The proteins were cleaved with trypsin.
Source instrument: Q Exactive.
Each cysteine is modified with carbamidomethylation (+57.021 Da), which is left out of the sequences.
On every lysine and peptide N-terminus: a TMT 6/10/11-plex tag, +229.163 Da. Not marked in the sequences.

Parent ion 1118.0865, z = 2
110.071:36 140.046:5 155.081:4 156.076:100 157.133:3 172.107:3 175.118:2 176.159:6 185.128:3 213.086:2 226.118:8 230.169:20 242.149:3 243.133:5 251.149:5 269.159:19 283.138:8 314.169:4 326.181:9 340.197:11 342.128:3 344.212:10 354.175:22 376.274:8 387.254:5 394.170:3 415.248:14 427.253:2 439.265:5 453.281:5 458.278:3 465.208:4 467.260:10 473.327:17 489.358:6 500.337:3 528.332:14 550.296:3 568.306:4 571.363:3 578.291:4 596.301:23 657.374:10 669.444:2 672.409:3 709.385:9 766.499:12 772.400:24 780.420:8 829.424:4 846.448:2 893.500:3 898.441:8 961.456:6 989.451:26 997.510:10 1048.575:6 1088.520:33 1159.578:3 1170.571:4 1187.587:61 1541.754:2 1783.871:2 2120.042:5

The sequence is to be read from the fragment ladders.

Converting the precursor at m/z 1118.0865 (2+) to neutral mass gives 2234.158 Da.

y ladder, read from the C-terminal end, beginning with water plus a proton (19.018):
y1 156.076: +137.058 = H
y2 269.159: +113.083 = L/I
y3 340.197: +71.038 = A
y4 453.281: +113.084 = L/I
y(n) 1048.575: +595.294 = a gap that this step does not resolve
Beyond the last y ion, up to the whole peptide (MH+): 1186.59 = a gap that this step does not resolve

For the b series, read from the N-terminus and start from a proton (1.007):
b1 344.212: +343.205 = N with the terminal +229.16
b2 415.248: +71.036 = A
b3 528.332: +113.084 = L/I
b4 657.374: +129.042 = E
b5 772.400: +115.026 = D
b6 829.424: +57.024 = G
b7 989.451: +160.027 = C(+57.02)
b8 1088.520: +99.069 = V
b9 1187.587: +99.067 = V

The steps fix NALEDGCVV{595.294}LALH, where a mass stands for residues that they leave open. L is written for L/I.

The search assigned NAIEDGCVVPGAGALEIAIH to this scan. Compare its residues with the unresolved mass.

The gap of 595.294 is PGAGALE, calculated 595.297.
Total: 2234.157 Da calculated, 2234.158 Da from the precursor.

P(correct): 99%
Ions assigned: Imm-H 110.071, internal PG 155.081, y1 156.076, internal AI-CO 157.133, internal AI 185.128, internal PGA 226.118, tag ion 230.169, internal GAL 242.149, internal IE 243.133, y2-H2O 251.149, y2 269.159, internal PGAG 283.138, internal AIE 314.169, y3 340.197, b1 344.212, internal PGAGA 354.175, a2 387.254, b2 415.248, internal ALEI 427.253, y4 453.281, y10-H2O(2+) 467.260, a3 500.337, b3 528.332, b4 657.374, b5 772.400, b6 829.424, a7 961.456, b7 989.451, y11 1048.575, b8 1088.520, b9-NH3 1170.571, b9 1187.587